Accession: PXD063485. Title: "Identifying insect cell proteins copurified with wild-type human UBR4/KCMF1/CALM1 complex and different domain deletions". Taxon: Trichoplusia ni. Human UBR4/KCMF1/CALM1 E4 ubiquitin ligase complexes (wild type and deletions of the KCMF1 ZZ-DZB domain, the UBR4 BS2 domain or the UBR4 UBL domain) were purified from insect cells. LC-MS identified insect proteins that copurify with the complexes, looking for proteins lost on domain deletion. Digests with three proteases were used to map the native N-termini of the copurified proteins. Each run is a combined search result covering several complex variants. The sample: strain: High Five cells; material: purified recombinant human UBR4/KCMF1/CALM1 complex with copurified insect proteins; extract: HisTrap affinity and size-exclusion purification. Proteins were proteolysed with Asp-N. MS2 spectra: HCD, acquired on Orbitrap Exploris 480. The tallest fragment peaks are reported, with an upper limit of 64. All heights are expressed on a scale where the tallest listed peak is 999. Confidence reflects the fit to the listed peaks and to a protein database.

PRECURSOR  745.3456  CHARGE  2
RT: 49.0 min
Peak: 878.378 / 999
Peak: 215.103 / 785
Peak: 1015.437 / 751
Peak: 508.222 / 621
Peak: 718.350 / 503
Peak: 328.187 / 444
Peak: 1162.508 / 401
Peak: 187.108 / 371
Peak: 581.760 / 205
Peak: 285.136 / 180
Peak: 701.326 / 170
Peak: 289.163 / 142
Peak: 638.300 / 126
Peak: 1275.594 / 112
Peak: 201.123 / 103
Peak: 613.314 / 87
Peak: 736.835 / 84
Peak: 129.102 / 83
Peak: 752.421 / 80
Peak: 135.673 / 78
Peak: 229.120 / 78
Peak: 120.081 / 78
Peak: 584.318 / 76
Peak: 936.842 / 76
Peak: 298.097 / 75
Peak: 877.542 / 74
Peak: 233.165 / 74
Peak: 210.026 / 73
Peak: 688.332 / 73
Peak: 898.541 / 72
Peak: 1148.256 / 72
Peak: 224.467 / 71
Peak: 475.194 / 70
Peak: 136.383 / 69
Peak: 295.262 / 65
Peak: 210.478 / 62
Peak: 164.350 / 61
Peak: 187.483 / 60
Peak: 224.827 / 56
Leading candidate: DVLFHC[+57.0215]SQARADA
Estimated probability: 0.90
Modifications: carbamidomethylation on C6 | Calculated monoisotopic mass: 1488.6780 Da | Explained intensity: 77% | Backbone bonds with an ion: 5 of 12 | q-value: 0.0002 | Protein: Trithorax group protein osa (LOC113499557, A0A7E5W5B5)
Identified fragments:
imm(F)	120.08
a(2)	187.11
b(2)	215.10
int. FH	285.14
int. HC[+57.0215]	298.10
b(3)	328.19
y(9)++	508.22
y(10)++	581.76
y(11)++	638.30
y(7)-NH3	701.33
y(7)	718.35
precursor-NH3++	736.84
y(8)	878.38
y(9)	1015.44
y(10)	1162.51
y(11)	1275.59